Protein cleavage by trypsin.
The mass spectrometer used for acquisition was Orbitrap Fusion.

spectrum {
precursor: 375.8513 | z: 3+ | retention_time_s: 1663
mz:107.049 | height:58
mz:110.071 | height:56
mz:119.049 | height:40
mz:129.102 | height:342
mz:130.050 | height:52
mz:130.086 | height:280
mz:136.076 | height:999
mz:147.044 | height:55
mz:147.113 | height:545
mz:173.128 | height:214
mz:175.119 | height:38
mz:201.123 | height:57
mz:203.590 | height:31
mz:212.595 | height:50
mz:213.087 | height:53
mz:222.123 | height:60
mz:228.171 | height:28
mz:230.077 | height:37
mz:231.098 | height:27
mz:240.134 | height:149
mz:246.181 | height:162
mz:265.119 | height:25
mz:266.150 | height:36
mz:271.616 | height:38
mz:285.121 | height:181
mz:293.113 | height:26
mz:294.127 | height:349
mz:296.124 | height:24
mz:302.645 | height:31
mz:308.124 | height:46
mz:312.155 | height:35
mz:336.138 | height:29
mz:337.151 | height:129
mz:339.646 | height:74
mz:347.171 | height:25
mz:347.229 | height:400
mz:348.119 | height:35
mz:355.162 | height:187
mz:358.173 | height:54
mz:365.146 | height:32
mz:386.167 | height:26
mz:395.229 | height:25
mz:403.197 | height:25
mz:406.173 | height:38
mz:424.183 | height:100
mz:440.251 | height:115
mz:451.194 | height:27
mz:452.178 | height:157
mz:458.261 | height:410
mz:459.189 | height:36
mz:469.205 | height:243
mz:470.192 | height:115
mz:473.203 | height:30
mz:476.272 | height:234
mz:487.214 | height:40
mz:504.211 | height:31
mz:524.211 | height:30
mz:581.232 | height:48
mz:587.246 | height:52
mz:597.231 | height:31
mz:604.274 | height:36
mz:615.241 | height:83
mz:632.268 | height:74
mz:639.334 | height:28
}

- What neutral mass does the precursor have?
  1124.532 Da, found by subtracting 1.00728 from the m/z and multiplying the difference by 3.

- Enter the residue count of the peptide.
  9 amino acid residues.

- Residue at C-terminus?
  K, lysine.

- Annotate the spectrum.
  147.113 = y(1)+ +K, 246.181 = y(2)+ +V, 347.229 = y(3)+ +T, 476.272 = y(4)+ +E, 639.334 = y(5)+ +Y, 487.214 = b(4)+, 129.102 = y(1)-H2O+, 130.086 = y(1)-NH3+, 228.171 = y(2)-H2O+, 458.261 = y(4)-H2O+, 240.134 = b(2)-H2O+, 355.162 = b(3)-H2O+, 469.205 = b(4)-H2O+, 470.192 = b(4)-NH3+, 632.268 = b(5)-H2O+, 173.128 = internal TV-CO, 201.123 = internal TV, 213.087 = internal ET-H2O, 230.077 = internal DN, 231.098 = internal ET, 265.119 = internal YE-CO, 293.113 = internal YE, 358.173 = internal KDN, 136.076 = immonium Y

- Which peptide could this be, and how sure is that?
  EKDNYETVK
Confidence: 99%

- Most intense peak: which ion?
  m/z 136.076 is identified as immonium Y, representing the immonium ion of tyrosine.

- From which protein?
  Large ribosomal subunit protein bL17 (rplQ, A0A3E2V8I2, Enterocloster citroniae), residues 55 to 63; it is shared, with other genes numbering 1.